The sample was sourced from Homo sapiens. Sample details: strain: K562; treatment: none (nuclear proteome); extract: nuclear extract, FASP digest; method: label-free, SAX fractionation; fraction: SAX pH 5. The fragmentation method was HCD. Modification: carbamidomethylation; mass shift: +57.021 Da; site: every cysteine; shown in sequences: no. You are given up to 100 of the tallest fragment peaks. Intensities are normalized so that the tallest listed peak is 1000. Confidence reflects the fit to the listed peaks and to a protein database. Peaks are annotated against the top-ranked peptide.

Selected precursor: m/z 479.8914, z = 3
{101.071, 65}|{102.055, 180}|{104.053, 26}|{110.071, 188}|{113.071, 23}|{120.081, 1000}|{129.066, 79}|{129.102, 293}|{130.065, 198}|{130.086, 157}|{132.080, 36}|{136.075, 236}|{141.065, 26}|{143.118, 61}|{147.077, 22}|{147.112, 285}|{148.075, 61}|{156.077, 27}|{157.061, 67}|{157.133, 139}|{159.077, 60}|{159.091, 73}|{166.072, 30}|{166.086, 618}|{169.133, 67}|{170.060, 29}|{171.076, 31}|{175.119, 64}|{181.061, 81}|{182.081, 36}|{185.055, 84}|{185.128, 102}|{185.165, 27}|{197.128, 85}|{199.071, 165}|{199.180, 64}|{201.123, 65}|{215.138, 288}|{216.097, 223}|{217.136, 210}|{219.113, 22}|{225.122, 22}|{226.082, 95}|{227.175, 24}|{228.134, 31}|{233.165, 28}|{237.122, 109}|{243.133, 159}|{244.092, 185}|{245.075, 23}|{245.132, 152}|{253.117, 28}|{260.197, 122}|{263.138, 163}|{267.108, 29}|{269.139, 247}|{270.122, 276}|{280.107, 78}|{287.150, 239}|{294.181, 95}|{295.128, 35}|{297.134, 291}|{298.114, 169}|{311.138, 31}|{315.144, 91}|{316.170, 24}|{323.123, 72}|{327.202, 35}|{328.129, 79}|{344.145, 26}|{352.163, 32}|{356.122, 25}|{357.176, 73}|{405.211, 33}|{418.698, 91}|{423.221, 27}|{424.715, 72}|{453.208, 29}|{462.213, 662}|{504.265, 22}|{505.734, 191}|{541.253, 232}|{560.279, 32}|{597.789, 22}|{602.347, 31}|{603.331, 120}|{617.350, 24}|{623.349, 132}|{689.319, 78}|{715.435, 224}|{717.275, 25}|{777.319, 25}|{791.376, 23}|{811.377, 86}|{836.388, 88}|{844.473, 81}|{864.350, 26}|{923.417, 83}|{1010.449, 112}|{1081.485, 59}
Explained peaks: 147.11 y1+, 294.18 y2+, 423.22 y3+, 560.28 y4+, 689.32 y5+, 836.39 y6+, 418.70 y6++, 923.42 y7+, 462.21 y7++, 1010.45 y8+, 505.73 y8++, 1081.49 y9+, 541.25 y9++, 597.79 y10++, 244.09 b2+, 357.18 b3+, 129.10 y1-H2O+, 130.09 y1-NH3+, 405.21 y3-H2O+, 453.21 y7-H2O++, 226.08 b2-H2O+, 216.10 a2+, 102.06 imm E, 110.07 imm H, 120.08 imm F
Ranking:
1. NELASSFEHEFK [99%]
Modifications: none | Matched intensity: 40% | Cleavages seen: 10 of 11 | Organism: Homo sapiens | Residues the ladder does not order: N1-E2